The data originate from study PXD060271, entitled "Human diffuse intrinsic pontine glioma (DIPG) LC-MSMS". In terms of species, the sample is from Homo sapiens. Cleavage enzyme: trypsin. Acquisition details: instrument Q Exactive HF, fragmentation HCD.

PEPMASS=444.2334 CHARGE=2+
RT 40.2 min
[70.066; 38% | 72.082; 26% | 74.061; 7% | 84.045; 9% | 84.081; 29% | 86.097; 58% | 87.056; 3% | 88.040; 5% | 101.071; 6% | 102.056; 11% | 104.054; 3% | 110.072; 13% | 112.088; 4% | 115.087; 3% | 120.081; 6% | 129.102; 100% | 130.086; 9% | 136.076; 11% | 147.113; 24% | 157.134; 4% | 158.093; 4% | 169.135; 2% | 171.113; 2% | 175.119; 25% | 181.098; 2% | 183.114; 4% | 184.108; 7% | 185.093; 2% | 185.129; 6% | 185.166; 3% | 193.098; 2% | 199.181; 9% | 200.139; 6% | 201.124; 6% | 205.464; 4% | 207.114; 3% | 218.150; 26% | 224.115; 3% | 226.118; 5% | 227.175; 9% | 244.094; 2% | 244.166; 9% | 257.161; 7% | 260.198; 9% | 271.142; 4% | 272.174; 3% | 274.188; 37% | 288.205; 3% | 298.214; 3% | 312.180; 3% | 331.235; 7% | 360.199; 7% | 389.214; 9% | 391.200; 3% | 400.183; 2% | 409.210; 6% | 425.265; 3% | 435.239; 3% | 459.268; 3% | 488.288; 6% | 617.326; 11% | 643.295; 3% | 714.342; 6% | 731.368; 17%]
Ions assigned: 175.119: y1, 274.188: y2, 389.214: y3, 488.288: y4, 617.326: y5, 731.368: y6, 271.142: b2, 400.183: b3, 158.093: y1-NH3, 257.161: y2-NH3, 714.342: y6-NH3, 129.102: a1, 72.082: imm(V), 84.045: imm(E-H2O), 87.056: imm(N), 88.040: imm(D), 102.056: imm(E), 112.088: imm(R-NH3)
Suggested sequence: [+57.0215]-VNEVDVR
P(correct): 0.90
Molecular formula: C36H62N12O14
Calculated monoisotopic mass: 886.4508 Da
Intensity explained: 43%
Backbone bonds with an ion: 6 of 6
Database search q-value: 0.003
Stretches of unproven order: none